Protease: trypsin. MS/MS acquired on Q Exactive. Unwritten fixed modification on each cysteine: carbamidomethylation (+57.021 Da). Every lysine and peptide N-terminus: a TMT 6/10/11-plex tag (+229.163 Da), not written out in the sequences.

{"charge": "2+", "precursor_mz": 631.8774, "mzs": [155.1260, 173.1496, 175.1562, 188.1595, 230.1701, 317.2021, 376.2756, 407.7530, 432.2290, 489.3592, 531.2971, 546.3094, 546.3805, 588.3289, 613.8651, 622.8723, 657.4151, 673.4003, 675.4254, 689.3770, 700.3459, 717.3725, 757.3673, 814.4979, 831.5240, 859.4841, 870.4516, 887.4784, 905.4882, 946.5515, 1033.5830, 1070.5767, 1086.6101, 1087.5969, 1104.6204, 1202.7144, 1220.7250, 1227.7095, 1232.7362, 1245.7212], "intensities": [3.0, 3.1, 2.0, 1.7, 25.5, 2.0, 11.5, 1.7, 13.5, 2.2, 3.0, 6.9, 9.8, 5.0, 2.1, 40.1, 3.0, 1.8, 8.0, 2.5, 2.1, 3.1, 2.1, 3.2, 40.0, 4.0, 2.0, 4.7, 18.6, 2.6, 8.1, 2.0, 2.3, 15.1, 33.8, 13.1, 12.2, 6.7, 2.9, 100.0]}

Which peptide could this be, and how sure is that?
SDREGLK (confident, 99%)

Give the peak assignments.
376.2756 y(1), 489.3592 y(2), 546.3805 y(3), 675.4254 y(4), 831.5240 y(5), 946.5515 y(6), 317.2021 b(1), 432.2290 b(2), 588.3289 b(3), 717.3725 b(4), 887.4784 b(6), 657.4151 y(4)-H2O, 814.4979 y(5)-NH3, 407.7530 y(5)-NH3²⁺, 700.3459 b(4)-NH3, 757.3673 b(5)-NH3, 870.4516 b(6)-NH3, 689.3770 a(4), 859.4841 a(6), 622.8723 p-H2O²⁺, 230.1701 intact tag